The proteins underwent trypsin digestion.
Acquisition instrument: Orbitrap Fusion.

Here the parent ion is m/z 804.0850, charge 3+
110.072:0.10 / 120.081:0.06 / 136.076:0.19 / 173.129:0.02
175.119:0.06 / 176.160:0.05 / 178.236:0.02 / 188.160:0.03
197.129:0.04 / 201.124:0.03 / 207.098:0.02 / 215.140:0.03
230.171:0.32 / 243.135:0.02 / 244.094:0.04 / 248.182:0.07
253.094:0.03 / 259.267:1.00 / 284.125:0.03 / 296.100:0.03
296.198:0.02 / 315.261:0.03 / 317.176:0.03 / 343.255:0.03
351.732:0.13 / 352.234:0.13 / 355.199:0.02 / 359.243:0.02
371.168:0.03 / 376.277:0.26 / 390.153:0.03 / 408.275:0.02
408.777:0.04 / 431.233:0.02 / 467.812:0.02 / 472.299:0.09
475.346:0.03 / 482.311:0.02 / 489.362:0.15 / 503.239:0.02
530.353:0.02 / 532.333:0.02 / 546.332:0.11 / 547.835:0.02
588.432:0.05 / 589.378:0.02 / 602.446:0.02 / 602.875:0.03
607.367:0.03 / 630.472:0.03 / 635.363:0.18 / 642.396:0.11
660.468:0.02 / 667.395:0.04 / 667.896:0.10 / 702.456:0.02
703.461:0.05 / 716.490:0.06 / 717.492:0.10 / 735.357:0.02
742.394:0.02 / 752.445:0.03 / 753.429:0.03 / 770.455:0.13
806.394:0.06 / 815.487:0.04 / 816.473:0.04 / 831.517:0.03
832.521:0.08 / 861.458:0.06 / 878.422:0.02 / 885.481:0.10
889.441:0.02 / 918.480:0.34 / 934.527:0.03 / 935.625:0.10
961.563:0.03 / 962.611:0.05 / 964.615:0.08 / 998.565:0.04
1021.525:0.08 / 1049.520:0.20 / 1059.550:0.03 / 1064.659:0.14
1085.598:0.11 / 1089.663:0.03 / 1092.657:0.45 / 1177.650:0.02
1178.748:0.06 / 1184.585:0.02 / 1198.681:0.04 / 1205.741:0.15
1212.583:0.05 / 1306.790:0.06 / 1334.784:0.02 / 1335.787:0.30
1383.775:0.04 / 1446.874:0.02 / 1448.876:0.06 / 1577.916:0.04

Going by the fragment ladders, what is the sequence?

A precursor at m/z 804.0850 with charge 3+ means a neutral mass of 2409.233 Da.

The y series is read from the C-terminus and starts from water plus a proton (19.018):
y1 175.119: +156.101 = R
y3 359.243: +184.124 = a gap that may be A + L/I (this step gives no order)
y? 642.396: +283.153 = a gap of unknown composition
y? 770.455: +128.059 = Q
y? 885.481: +115.026 = D
y? 998.565: +113.084 = L/I
y? 1085.598: +87.033 = S
y? 1198.681: +113.083 = L/I
From: last y ion; to: whole peptide (MH+); difference: 1211.56 = a gap of unknown composition

b ladder as read from the N-terminus, with a proton (1.007) as the base:
b1 343.255: +342.248 = L/I with the terminal +229.16
b2 472.299: +129.044 = E
b3 635.363: +163.064 = Y
b5 861.458: +226.095 = a gap that may be E + P (this step gives no order)
b6 918.480: +57.022 = G
b7 1049.520: +131.040 = M
b8 1212.583: +163.063 = Y

Sequence with mass gaps: [+229.1629]-LEY[gap 226.095]GMYLSLDQ[gap 283.153][gap 184.124]R. Leu and Ile weigh the same, so both are written L.

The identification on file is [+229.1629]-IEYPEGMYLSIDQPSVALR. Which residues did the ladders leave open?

PE weighs 226.095, for the gap of 226.095.
PSV weighs 283.153, for the gap of 283.153.
AL weighs 184.121, for the gap of 184.124.
Calculated mass 2409.245 Da; observed 2409.233 Da.

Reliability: 90%
Fragment annotation: 918.480 = b_6, 230.171 = tag ion, 1049.520 = b_7, 136.076 = imm Y, 635.363 = b_3, 770.455 = y_7, 642.396 = y_6, 1085.598 = y_10, 885.481 = y_8, 472.299 = b_2, 1021.525 = a_7, 175.119 = y_1, 861.458 = b_5, 1212.583 = b_8, 998.565 = y_9, 1198.681 = y_11, 753.429 = y_7-NH3, 315.261 = a_1, 752.445 = y_7-H2O, 607.367 = a_3, 343.255 = b_1, 284.125 = PEG internal, 1184.585 = a_8, 355.199 = PSVA internal, 359.243 = y_3